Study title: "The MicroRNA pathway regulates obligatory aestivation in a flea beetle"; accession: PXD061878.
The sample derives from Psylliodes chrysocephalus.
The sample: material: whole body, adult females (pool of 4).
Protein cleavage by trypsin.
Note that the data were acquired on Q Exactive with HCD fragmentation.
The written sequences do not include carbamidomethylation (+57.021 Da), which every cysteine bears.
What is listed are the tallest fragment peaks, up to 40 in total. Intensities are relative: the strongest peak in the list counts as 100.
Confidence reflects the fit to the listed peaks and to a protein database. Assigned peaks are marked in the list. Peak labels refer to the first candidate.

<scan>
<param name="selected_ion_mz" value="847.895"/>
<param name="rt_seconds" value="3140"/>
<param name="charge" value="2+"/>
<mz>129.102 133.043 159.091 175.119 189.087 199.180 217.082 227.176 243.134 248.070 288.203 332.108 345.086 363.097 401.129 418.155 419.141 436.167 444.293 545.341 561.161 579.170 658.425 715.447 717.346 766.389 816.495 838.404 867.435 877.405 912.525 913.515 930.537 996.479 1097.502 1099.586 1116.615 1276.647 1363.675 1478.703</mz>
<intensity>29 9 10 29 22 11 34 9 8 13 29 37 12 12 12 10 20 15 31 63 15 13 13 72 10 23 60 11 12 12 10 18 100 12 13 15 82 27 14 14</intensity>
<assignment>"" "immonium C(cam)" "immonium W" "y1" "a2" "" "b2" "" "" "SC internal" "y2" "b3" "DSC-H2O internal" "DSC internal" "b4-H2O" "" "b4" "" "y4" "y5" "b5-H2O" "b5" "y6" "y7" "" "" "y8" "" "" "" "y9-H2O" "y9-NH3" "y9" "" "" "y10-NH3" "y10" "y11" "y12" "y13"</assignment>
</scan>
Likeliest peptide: SEDSCWNTGITGVLR
Match probability: 99%
Runners-up: nothing close
PTMs: only the fixed ones; Monoisotopic mass: 1693.7730 Da; Intensity explained: 82%; Bonds covered: 12 of 14; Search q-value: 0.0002; Precursor neutral mass: 1693.775 Da; Order taken from the database: S1-E2, G12-V13